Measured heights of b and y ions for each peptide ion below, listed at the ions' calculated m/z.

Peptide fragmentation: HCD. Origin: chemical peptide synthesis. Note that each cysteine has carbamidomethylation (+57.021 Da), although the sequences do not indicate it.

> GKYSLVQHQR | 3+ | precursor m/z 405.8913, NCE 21
175.119; 3.0 (y1)
186.124; 17.0 (b2)
220.622; 3.0 (y3^2)
284.651; 1.0 (y4^2)
303.178; 6.0 (y2)
324.689; 1.0 (b6^2)
334.185; 4.0 (y5^2)
349.187; 4.0 (b3)
390.727; 7.0 (y6^2)
434.243; 24.0 (y7^2)
440.236; 16.0 (y3)
457.248; 1.0 (b8^2)
515.775; 100.0 (y8^2)
549.303; 6.0 (b5)
568.295; 15.0 (y4)
648.372; 3.0 (b6)
667.363; 6.0 (y5)
780.448; 2.0 (y6)
867.480; 1.0 (y7)

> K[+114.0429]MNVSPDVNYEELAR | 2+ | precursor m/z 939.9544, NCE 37
175.119; 28.0 (y1)
246.156; 6.0 (y2)
359.240; 14.0 (y3)
374.186; 16.0 (b2)
488.229; 10.0 (b3)
587.297; 7.0 (b4)
617.325; 10.0 (y5)
674.329; 3.0 (b5)
780.389; 10.0 (y6)
894.432; 15.0 (y7)
993.500; 67.0 (y8)
1108.527; 11.0 (y9)
1205.580; 100.0 (y10)
1262.583; 7.0 (b10)
1292.612; 77.0 (y11)
1391.680; 22.0 (y12)
1505.723; 28.0 (y13)
1636.764; 10.0 (y14)

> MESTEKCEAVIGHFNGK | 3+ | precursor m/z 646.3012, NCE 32
147.113; 25.0 (y1)
204.134; 10.0 (y2)
261.090; 53.0 (b2)
301.656; 10.0 (y5^2)
318.177; 22.0 (y3)
330.167; 20.0 (y6^2)
386.709; 27.0 (y7^2)
465.246; 36.0 (y4)
602.305; 36.0 (y5)
616.298; 7.0 (y11^2)
659.326; 100.0 (y6)
680.346; 26.0 (y12^2)
772.410; 89.0 (y7)
795.391; 18.0 (y14^2)
838.907; 75.0 (y15^2)
871.478; 27.0 (y8)
903.428; 32.0 (y16^2)
942.516; 15.0 (y9)
995.381; 9.0 (b8)
1066.418; 46.0 (b9)
1165.486; 22.0 (b10)
1231.589; 7.0 (y11)

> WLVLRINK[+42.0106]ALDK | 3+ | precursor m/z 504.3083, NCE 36
147.113; 43.0 (y1)
262.140; 60.0 (y2)
300.171; 11.0 (b2)
375.224; 20.0 (y3)
446.261; 12.0 (y4)
500.301; 2.0 (y8^2)
556.843; 31.0 (y9^2)
606.377; 100.0 (y10^2)
616.366; 6.0 (y5)
662.919; 99.0 (y11^2)
668.424; 4.0 (b5)
730.409; 5.0 (y6)
781.508; 1.0 (b6)
843.493; 6.0 (y7)
895.551; 5.0 (b7)
999.595; 4.0 (y8)
1065.657; 31.0 (b8)
1112.679; 4.0 (y9)

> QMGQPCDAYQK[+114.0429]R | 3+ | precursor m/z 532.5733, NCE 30
175.119; 10.0 (y1)
260.106; 5.0 (b2)
317.128; 21.0 (b3)
354.693; 8.0 (y4^2)
390.212; 1.0 (y5^2)
417.257; 14.0 (y2)
445.186; 16.0 (b4)
527.740; 5.0 (y7^2)
542.239; 2.0 (b5)
545.315; 38.0 (y3)
576.267; 100.0 (y8^2)
708.379; 39.0 (y4)
779.416; 20.0 (y5)
817.297; 3.0 (b7)
888.334; 2.0 (b8)
894.443; 34.0 (y6)
1054.474; 12.0 (y7)
1151.526; 9.0 (y8)

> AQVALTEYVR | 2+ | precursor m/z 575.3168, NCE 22
175.119; 4.0 (y1)
200.103; 100.0 (b2)
274.187; 3.0 (y2)
299.171; 46.0 (b3)
370.208; 21.0 (b4)
437.251; 6.0 (y3)
475.769; 8.0 (y8^2)
483.293; 15.0 (b5)
539.798; 4.0 (y9^2)
566.293; 23.0 (y4)
584.340; 4.0 (b6)
667.341; 50.0 (y5)
713.383; 1.0 (b7)
780.425; 40.0 (y6)
851.462; 81.0 (y7)
876.446; 1.0 (b8)
950.531; 78.0 (y8)
975.515; 1.0 (b9)

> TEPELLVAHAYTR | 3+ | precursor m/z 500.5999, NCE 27
231.098; 36.4 (b2)
324.167; 4.5 (y5^2)
359.685; 3.0 (y6^2)
409.219; 4.5 (y7^2)
439.230; 3.0 (y3)
465.761; 7.6 (y8^2)
510.267; 7.6 (y4)
522.303; 21.2 (y9^2)
586.825; 10.6 (y10^2)
635.351; 100.0 (y11^2)
647.326; 9.1 (y5)
718.363; 12.1 (y6)
817.432; 9.1 (y7)
930.516; 4.5 (y8)
1043.600; 3.0 (y9)

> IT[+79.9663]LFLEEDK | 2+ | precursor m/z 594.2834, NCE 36
147.113; 100.0 (y1)
262.140; 49.0 (y2)
391.182; 51.0 (y3)
520.225; 56.0 (y4)
633.309; 80.0 (y5)
780.377; 63.0 (y6)
893.461; 40.0 (y7)

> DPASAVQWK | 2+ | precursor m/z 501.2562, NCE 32
147.113; 94.0 (y1)
213.087; 57.0 (b2)
284.124; 40.0 (b3)
333.192; 59.0 (y2)
371.156; 10.0 (b4)
442.193; 5.0 (b5)
443.743; 36.0 (y8^2)
461.251; 21.0 (y3)
541.262; 6.0 (b6)
560.319; 28.0 (y4)
631.356; 38.0 (y5)
669.320; 4.0 (b7)
718.388; 100.0 (y6)
789.425; 67.0 (y7)
886.478; 5.0 (y8)

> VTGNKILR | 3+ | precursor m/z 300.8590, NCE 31
175.119; 100.0 (y1)
201.123; 6.0 (b2)
265.195; 11.0 (y4^2)
288.203; 99.0 (y2)
322.216; 14.0 (y5^2)
350.727; 42.0 (y6^2)
401.287; 97.0 (y3)
529.382; 67.0 (y4)
643.425; 33.0 (y5)
700.446; 30.0 (y6)